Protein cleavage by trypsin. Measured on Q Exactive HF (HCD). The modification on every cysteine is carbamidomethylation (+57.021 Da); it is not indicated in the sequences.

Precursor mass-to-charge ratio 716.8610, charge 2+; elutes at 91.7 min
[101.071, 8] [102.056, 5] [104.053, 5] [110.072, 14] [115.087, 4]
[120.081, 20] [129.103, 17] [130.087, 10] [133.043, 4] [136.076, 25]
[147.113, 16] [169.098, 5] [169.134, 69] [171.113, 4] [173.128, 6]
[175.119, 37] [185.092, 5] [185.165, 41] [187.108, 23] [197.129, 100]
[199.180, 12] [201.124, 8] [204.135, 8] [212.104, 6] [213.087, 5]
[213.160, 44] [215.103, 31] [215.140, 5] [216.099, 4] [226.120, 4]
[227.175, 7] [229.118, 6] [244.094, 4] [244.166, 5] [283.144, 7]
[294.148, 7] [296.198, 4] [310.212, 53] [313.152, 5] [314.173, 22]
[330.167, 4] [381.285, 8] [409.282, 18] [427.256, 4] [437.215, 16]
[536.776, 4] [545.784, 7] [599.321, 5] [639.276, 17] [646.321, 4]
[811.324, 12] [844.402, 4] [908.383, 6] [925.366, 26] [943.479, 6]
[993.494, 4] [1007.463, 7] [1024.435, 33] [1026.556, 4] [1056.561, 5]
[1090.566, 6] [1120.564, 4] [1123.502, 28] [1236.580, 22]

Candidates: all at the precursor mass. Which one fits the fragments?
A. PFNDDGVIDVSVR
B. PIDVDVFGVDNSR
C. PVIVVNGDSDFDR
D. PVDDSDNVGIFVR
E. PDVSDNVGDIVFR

C, i.e. PVIVVNGDSDFDR.

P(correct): 0.99
Fragment assignments:
| m/z | ion |
|---|---|
| 120.081 | imm. F |
| 169.134 | a2 |
| 175.119 | y1 |
| 185.165 | internal-VI-CO |
| 197.129 | b2 |
| 213.160 | internal-VI |
| 310.212 | b3 |
| 381.285 | a4 |
| 409.282 | b4 |
| 437.215 | y3 |
| 639.276 | y5 |
| 811.324 | y7 |
| 925.366 | y8 |
| 1024.435 | y9 |
| 1123.502 | y10 |
| 1236.580 | y11 |